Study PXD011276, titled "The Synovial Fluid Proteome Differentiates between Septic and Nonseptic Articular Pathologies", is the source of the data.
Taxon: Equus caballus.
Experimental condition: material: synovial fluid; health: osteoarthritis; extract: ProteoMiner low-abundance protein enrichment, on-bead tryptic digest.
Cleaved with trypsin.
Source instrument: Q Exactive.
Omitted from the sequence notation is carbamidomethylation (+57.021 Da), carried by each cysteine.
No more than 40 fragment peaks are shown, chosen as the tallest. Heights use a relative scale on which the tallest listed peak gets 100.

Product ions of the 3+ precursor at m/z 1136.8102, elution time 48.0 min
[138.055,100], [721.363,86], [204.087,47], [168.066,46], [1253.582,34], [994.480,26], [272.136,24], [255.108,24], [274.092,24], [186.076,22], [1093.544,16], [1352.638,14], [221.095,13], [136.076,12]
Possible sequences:
1. DRPCQNGGQCQDSESSSYVCVCLPGFTGSR, low, 60%
Neutral mass: 3407.409 Da
What each peak is:
721.363: y7
1253.582: y11
994.480: y9
272.136: b2
255.108: b2-NH3
1093.544: y10
1352.638: y12
136.076: imm. Y